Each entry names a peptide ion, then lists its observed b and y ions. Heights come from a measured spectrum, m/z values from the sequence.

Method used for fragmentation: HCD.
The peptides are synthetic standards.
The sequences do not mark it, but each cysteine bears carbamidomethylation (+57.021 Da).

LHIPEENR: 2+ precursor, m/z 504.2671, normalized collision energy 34
175.119 : 321 <y1>;
251.150 : 999 <b2>;
289.162 : 76 <y2>;
364.234 : 341 <b3>;
418.204 : 94 <y3>;
447.725 : 82 <y7(2+)>;
547.247 : 44 <y4>;
644.300 : 977 <y5>;
757.384 : 427 <y6>

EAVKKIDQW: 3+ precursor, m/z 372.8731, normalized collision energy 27
201.087 : 229 <b2>;
205.097 : 999 <y1>;
392.732 : 407 <b7(2+)>;
409.232 : 91 <y6(2+)>;
456.761 : 337 <b8(2+)>;
458.766 : 131 <y7(2+)>;
494.285 : 223 <y8(2+)>;
689.362 : 119 <y5>;
784.456 : 64 <b7>;
817.457 : 84 <y6>

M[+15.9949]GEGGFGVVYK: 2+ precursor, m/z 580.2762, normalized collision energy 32
147.113 : 342 <y1>;
205.064 : 699 <b2>;
310.176 : 850 <y2>;
334.107 : 487 <b3>;
356.705 : 19 <y6(2+)>;
391.128 : 27 <b4>;
409.245 : 507 <y3>;
448.150 : 15 <b5>;
508.313 : 70 <y4>;
565.334 : 381 <y5>;
595.218 : 13 <b6>;
652.240 : 27 <b7>;
712.403 : 180 <y6>;
751.308 : 58 <b8>;
769.424 : 221 <y7>;
826.446 : 999 <y8>;
850.376 : 30 <b9>;
955.488 : 218 <y9>;
1012.510 : 337 <y10>

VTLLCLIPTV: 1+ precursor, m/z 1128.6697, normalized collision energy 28
316.187 : 292 <y3>;
427.292 : 422 <b4>;
587.322 : 516 <b5>;
700.406 : 999 <b6>;
813.490 : 553 <b7>

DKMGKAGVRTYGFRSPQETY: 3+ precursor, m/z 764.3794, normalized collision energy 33
182.081 : 199 <y1>;
244.129 : 353 <b2>;
283.129 : 121 <y2>;
375.170 : 236 <b3>;
432.191 : 40 <b4>;
560.286 : 40 <b5>;
631.323 : 18 <b6>;
637.283 : 42 <y5>;
706.361 : 18 <b13(2+)>;
724.315 : 30 <y6>;
752.863 : 24 <y12(2+)>;
784.412 : 23 <b14(2+)>;
830.908 : 182 <y14(2+)>;
866.426 : 445 <y15(2+)>;
880.416 : 21 <y7>;
930.474 : 151 <y16(2+)>;
958.984 : 999 <y17(2+)>;
1005.005 : 46 <b18(2+)>;
1024.505 : 873 <y18(2+)>;
1084.506 : 35 <y9>;
1247.569 : 19 <y10>;
1348.617 : 16 <y11>

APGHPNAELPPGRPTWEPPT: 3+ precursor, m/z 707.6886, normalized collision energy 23
217.118 : 90 <y2>;
314.171 : 532 <y3>;
363.178 : 27 <b4>;
444.222 : 40 <b9(2+)>;
492.749 : 33 <b10(2+)>;
541.275 : 10 <b11(2+)>;
574.273 : 9 <b6>;
617.814 : 181 <y11(2+)>;
647.836 : 24 <b13(2+)>;
674.356 : 10 <y12(2+)>;
774.353 : 27 <b8>;
839.926 : 40 <b16(2+)>;
887.437 : 142 <b9>;
904.447 : 999 <b17(2+)>;
952.974 : 71 <b18(2+)>;
1137.569 : 40 <y10>;
1138.564 : 21 <b12>;
1234.621 : 29 <y11>;
1294.665 : 11 <b13>

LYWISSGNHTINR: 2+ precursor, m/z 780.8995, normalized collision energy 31
175.119 : 68 <y1>;
277.155 : 239 <b2>;
289.162 : 58 <y2>;
402.246 : 51 <y3>;
406.212 : 8 <y7(2+)>;
449.728 : 36 <y8(2+)>;
463.234 : 239 <b3>;
493.244 : 103 <y9(2+)>;
503.294 : 77 <y4>;
549.786 : 117 <y10(2+)>;
576.318 : 19 <b4>;
640.353 : 71 <y5>;
642.826 : 204 <y11(2+)>;
724.357 : 87 <y12(2+)>;
754.395 : 42 <y6>;
811.417 : 158 <y7>;
898.449 : 269 <y8>;
985.481 : 999 <y9>;
1058.505 : 8 <b9>;
1098.565 : 449 <y10>;
1159.553 : 18 <b10>;
1284.644 : 203 <y11>;
1447.708 : 12 <y12>

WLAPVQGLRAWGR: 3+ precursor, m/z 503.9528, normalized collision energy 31
175.119 : 17 <y1>;
232.140 : 3 <y2>;
300.171 : 96 <b2>;
371.208 : 20 <b3>;
408.235 : 10 <y7(2+)>;
418.220 : 5 <y3>;
472.265 : 26 <y8(2+)>;
489.257 : 12 <y4>;
521.799 : 23 <y9(2+)>;
570.325 : 564 <y10(2+)>;
605.844 : 999 <y11(2+)>;
662.386 : 428 <y12(2+)>;
668.370 : 4 <b12(2+)>

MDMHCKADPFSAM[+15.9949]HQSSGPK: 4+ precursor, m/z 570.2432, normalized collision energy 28
147.113 : 35 <y1>;
244.166 : 20 <y2>;
247.075 : 124 <b2>;
301.187 : 15 <y3>;
370.688 : 46 <y7(2+)>;
402.154 : 34 <b6(2+)>;
430.536 : 280 <y12(3+)>;
437.672 : 73 <b7(2+)>;
468.879 : 20 <y13(3+)>;
475.251 : 94 <y5>;
495.186 : 929 <b8(2+)>;
515.174 : 28 <b4>;
523.240 : 110 <y10(2+)>;
559.221 : 58 <b14(3+)>;
588.599 : 90 <y16(3+)>;
596.774 : 89 <y11(2+)>;
601.907 : 25 <b15(3+)>;
603.310 : 93 <y6>;
617.246 : 25 <b10(2+)>;
634.286 : 170 <y17(3+)>;
645.301 : 999 <y12(2+)>;
660.762 : 26 <b11(2+)>;
677.966 : 136 <y18(3+)>;
696.281 : 74 <b12(2+)>;
702.814 : 73 <y13(2+)>;
716.308 : 341 <y19(3+)>;
738.333 : 62 <y14(2+)>;
740.369 : 65 <y7>;
803.300 : 20 <b6>;
882.396 : 24 <y16(2+)>;
958.441 : 23 <y9>;
989.364 : 75 <b8>

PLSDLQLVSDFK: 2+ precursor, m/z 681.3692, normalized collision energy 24
147.113 : 129 <y1>;
211.144 : 778 <b2>;
294.181 : 513 <y2>;
298.176 : 204 <b3>;
409.208 : 74 <y3>;
413.203 : 290 <b4>;
496.240 : 349 <y4>;
526.287 : 170 <b5>;
595.309 : 177 <y5>;
632.843 : 47 <y11(2+)>;
654.346 : 131 <b6>;
708.393 : 214 <y6>;
767.430 : 123 <b7>;
836.451 : 223 <y7>;
866.498 : 169 <b8>;
949.535 : 178 <y8>;
953.530 : 40 <b9>;
1064.562 : 163 <y9>;
1068.557 : 186 <b10>;
1151.594 : 999 <y10>;
1215.626 : 30 <b11>;
1264.678 : 169 <y11>

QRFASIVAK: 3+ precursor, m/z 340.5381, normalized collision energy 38
147.113 : 999 <y1>;
218.150 : 731 <y2>;
285.167 : 351 <b2>;
317.218 : 245 <y3>;
430.302 : 63 <y4>;
432.235 : 151 <b3>;
503.272 : 111 <b4>;
590.305 : 68 <b5>

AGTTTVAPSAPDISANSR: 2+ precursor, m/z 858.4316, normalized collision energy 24
175.119 : 4 <y1>;
230.114 : 9 <b3>;
262.151 : 7 <y2>;
331.161 : 13 <b4>;
376.194 : 9 <y3>;
432.209 : 41 <b5>;
447.231 : 10 <y4>;
531.277 : 92 <b6>;
534.263 : 37 <y5>;
557.778 : 47 <y11(2+)>;
593.297 : 48 <y12(2+)>;
602.314 : 143 <b7>;
642.831 : 3 <y13(2+)>;
647.347 : 30 <y6>;
693.355 : 7 <y14(2+)>;
699.367 : 7 <b8>;
743.878 : 7 <y15(2+)>;
762.374 : 3 <y7>;
786.399 : 7 <b9>;
794.402 : 2 <y16(2+)>;
822.913 : 1 <y17(2+)>;
857.436 : 29 <b10>;
859.427 : 157 <y8>;
930.464 : 26 <y9>;
1017.496 : 31 <y10>;
1069.516 : 2 <b12>;
1114.549 : 999 <y11>;
1182.600 : 7 <b13>;
1185.586 : 488 <y12>;
1269.632 : 2 <b14>;
1284.654 : 86 <y13>;
1340.669 : 1 <b15>;
1385.702 : 26 <y14>;
1486.750 : 2 <y15>

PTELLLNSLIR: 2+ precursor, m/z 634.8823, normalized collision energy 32
175.119 : 129 <y1>;
199.108 : 340 <b2>;
288.203 : 54 <y2>;
328.150 : 489 <b3>;
401.287 : 39 <y3>;
414.769 : 4 <y7(2+)>;
441.234 : 433 <b4>;
471.311 : 15 <y8(2+)>;
488.319 : 129 <y4>;
554.318 : 136 <b5>;
586.356 : 8 <y10(2+)>;
602.362 : 479 <y5>;
667.403 : 33 <b6>;
715.446 : 999 <y6>;
781.445 : 7 <b7>;
828.530 : 940 <y7>;
868.477 : 3 <b8>;
941.614 : 598 <y8>;
981.562 : 2 <b9>;
1070.657 : 788 <y9>;
1171.704 : 563 <y10>